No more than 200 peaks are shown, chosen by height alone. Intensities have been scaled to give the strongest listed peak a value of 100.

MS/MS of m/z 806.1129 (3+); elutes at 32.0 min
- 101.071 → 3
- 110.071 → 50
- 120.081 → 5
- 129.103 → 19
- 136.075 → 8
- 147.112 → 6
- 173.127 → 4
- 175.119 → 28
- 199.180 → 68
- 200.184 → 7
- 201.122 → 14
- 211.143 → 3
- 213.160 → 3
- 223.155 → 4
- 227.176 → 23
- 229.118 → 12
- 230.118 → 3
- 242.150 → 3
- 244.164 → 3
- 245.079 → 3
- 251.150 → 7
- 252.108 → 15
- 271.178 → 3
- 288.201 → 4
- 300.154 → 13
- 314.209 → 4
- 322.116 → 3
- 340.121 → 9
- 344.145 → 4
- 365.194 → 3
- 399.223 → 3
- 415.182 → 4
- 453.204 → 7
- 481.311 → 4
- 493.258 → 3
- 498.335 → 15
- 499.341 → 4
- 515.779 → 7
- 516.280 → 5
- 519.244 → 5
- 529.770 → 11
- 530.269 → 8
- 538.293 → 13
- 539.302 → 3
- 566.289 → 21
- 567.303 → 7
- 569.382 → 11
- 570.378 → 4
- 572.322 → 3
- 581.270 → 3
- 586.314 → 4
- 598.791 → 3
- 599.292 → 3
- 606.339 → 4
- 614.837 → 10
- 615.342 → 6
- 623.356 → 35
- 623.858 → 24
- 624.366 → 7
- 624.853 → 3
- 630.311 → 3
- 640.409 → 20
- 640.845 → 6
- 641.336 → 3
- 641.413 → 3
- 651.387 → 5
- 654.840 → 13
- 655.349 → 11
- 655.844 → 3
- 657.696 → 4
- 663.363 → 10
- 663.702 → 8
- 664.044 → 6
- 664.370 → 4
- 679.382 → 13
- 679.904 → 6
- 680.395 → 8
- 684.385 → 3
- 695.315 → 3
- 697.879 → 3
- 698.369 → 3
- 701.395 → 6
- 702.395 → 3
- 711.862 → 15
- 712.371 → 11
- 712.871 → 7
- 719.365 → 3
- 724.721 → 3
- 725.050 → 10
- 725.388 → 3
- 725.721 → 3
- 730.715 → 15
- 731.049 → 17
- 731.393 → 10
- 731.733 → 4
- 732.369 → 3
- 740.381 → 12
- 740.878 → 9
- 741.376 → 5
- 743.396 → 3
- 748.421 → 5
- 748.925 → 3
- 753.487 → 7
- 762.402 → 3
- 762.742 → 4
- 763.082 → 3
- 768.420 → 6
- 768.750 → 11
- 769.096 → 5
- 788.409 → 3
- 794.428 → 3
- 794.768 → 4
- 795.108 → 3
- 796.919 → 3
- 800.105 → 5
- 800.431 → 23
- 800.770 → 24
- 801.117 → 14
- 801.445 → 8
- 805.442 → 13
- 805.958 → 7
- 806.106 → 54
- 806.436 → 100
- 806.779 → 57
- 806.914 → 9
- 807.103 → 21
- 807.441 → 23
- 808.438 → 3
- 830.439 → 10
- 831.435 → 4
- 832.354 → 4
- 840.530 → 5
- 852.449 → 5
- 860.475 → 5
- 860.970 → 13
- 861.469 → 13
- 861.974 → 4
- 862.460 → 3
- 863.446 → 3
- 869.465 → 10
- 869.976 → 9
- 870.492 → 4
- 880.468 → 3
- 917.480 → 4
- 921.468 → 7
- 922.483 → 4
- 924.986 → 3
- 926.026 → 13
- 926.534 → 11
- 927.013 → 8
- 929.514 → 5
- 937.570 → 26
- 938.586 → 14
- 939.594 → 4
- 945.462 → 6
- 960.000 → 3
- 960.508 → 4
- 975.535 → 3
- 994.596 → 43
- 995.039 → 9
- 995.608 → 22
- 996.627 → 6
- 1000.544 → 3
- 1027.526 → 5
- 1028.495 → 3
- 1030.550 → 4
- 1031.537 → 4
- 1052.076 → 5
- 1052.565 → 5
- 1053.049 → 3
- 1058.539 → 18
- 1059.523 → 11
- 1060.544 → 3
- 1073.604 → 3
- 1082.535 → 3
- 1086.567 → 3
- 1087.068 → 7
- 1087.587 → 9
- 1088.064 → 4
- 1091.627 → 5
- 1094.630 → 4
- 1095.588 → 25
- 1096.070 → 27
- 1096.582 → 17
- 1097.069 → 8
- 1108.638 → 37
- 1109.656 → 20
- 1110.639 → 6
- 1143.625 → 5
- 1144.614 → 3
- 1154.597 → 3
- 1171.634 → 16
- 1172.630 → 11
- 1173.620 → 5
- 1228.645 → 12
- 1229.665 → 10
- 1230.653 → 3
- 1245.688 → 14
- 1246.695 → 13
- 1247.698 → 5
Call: IISDHIQNHIHNGPSLAAPLIR
Confidence: confident, 99%
Alternative assignments: none found
Precursor error: +1.4 ppm | Explained intensity: 60% | Bonds covered: 18 of 21 | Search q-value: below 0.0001 | Measured neutral mass: 2415.317 Da
Peak labels: 101.071 is immonium Q, 110.071 is immonium H, 173.127 is IS-28 internal, 175.119 is y1, 199.180 is a2, 200.184 is a2 13C, 201.122 is IS internal, 211.143 is PL internal, 223.155 is HI-28 internal, 227.176 is b2, 242.150 is IQ internal, 251.150 is HI internal, 252.108 is NH internal, 271.178 is y2-17, 288.201 is y2, 314.209 is b3, 322.116 is SDH-18 internal, 340.121 is SDH internal, 365.194 is NHI internal, 453.204 is ISDH internal, 481.311 is y4-17, 498.335 is y4, 499.341 is y4 13C, 529.770 is b9^2+, 530.269 is b9^2+ 13C, 538.293 is a5, 566.289 is b5, 569.382 is y5, 586.314 is b10^2+, 614.837 is y12-17^2+, 615.342 is y12-17^2+ 13C, 623.356 is y12^2+, 623.858 is y12^2+ 13C, 640.409 is y6, 641.413 is y6 13C, 654.840 is b11^2+, 679.382 is b6, 679.904 is y13^2+, 711.862 is b12^2+, 730.715 is y20^3+, 731.049 is y20^3+ 13C, 740.381 is b13^2+, 740.878 is b13^2+ 13C, 741.376 is b13^2+ 13C2, 748.421 is y14^2+, 748.925 is y14^2+ 13C, 753.487 is y7, 768.420 is y21^3+, 768.750 is y21^3+ 13C, 796.919 is y15-17^2+, 800.105 is parent-18^3+, 800.431 is parent-17^3+, 800.770 is parent-17^3+ 13C, 806.106 is parent^3+, 806.436 is parent^3+ 13C, 840.530 is y8, 860.475 is y16-18^2+, 860.970 is y16-17^2+, 861.469 is y16-17^2+ 13C, 861.974 is y16-17^2+ 13C2, 869.465 is y16^2+, 921.468 is b8, 926.026 is y17^2+, 926.534 is y17^2+ 13C, 937.570 is y9, 960.000 is b18^2+, 960.508 is b18^2+ 13C, 994.596 is y10, 995.608 is y10 13C, 1052.076 is y19^2+, 1058.539 is b9, 1086.567 is y20-18^2+, 1087.068 is y20-17^2+, 1091.627 is y11-17, 1095.588 is y20^2+, 1108.638 is y11, 1143.625 is y21-17^2+, 1154.597 is b10-17, 1171.634 is b10, 1172.630 is b10 13C, 1245.688 is y12, 1246.695 is y12 13C, 1247.698 is y12 13C2

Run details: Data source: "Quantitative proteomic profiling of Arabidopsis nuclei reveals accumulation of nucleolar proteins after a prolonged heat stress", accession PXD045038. The biological material was derived from Arabidopsis thaliana. Conditions of this sample: strain: Col-0; material: seedling nuclei; time: 15-day-old seedlings; medium: MS medium with 1% sucrose; extract: nuclear protein extract. The proteins had been digested by trypsin. MS/MS acquired on Q Exactive Plus.